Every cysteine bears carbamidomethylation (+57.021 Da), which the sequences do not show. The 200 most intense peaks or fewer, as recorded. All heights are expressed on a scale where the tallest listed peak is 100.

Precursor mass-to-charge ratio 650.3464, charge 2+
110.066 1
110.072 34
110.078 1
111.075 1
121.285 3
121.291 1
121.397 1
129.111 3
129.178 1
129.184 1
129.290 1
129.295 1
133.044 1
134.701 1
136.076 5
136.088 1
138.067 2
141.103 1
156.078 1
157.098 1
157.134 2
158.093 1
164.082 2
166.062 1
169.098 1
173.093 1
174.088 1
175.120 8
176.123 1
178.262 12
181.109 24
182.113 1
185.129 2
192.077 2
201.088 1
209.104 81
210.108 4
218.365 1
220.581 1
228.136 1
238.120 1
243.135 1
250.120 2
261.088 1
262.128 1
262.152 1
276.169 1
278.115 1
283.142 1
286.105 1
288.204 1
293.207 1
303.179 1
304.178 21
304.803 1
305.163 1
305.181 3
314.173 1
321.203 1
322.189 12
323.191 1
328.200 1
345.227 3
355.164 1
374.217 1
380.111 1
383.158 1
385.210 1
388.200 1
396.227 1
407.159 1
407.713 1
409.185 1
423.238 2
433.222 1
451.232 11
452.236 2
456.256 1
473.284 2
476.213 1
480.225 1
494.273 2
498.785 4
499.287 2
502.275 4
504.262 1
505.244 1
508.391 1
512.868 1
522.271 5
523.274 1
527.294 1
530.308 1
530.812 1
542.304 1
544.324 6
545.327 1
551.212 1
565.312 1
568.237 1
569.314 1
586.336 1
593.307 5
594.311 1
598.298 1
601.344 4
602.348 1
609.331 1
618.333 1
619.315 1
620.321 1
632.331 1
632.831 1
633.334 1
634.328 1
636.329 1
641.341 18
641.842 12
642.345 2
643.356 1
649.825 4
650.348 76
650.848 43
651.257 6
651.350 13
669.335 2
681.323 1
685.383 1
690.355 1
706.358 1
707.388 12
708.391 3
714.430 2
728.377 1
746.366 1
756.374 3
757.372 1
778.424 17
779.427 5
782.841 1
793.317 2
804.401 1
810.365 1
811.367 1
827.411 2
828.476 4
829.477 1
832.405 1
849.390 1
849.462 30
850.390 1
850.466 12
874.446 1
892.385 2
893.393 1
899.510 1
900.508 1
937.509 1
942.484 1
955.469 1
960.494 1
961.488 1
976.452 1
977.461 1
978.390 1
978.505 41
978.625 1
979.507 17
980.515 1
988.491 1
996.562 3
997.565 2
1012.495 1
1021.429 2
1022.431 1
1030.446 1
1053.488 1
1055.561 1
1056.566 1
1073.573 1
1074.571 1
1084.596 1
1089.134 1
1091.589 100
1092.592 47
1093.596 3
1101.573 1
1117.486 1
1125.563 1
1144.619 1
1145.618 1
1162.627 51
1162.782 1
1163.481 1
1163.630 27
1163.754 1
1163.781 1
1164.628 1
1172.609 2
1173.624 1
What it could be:
1. HALEAAYAQGLR 99%
Mods: none
Calculated monoisotopic mass: 1298.6731 Da
Error: +3.9 ppm
Explained intensity: 86%
Backbone bonds with an ion: 11 of 11
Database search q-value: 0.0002
Precursor neutral mass: 1298.678 Da
Order not shown by the fragments: none
Annotated peaks:
mz,ion
110.07,imm. H
111.08,imm. H 13C
136.08,imm. Y
157.13,int(AL-CO)
158.09,y1-NH3
173.09,int(EA-CO)
175.12,y1
176.12,y1 13C
181.11,a2
182.11,a2 13C
185.13,int(AL)
201.09,int(EA)
209.10,b2
210.11,b2 13C
243.14,int(LE)
288.20,y2
304.18,b3-H2O
305.18,b3-H2O 13C
314.17,int(ALE)
322.19,b3
323.19,b3 13C
328.20,y3-NH3
345.23,y3
385.21,int(ALEA)
423.24,a4
433.22,b4-H2O
451.23,b4
452.24,b4 13C
456.26,y4-NH3
473.28,y4
494.27,a5
504.26,b5-H2O
522.27,b5
523.27,b5 13C
527.29,y5-NH3
544.32,y5
545.33,y5 13C
565.31,a6
593.31,b6
594.31,b6 13C
641.34,precursor-H2O²⁺
641.84,precursor-H2O²⁺ 13C
642.35,precursor-H2O²⁺ 13C2
650.35,precursor²⁺
650.85,precursor²⁺ 13C
651.35,precursor²⁺ 13C2
690.36,y6-NH3
707.39,y6
708.39,y6 13C
728.38,a7
756.37,b7
757.37,b7 13C
778.42,y7
779.43,y7 13C
827.41,b8
849.46,y8
850.47,y8 13C
955.47,b9
960.49,y9-H2O
978.51,y9
979.51,y9 13C
980.52,y9 13C2
1012.50,b10
1073.57,y10-H2O
1074.57,y10-H2O 13C
1091.59,y10
1092.59,y10 13C
1093.60,y10 13C2
1144.62,y11-H2O
1162.63,y11
1163.63,y11 13C
1164.63,y11 13C2
Further peaks fit a co-eluting peptide: NYEVMEDDAGR, charge 2, m/z 649.77; its peaks: b2 278.12, y3 303.18, b3 407.16, y7 793.32, y8 892.39, y9 1021.43

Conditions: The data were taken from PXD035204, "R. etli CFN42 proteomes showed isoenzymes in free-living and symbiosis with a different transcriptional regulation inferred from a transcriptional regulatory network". Organism: Rhizobium etli CFN 42. enzyme=trypsin. The instrument was LTQ, and the fragmentation method was HCD.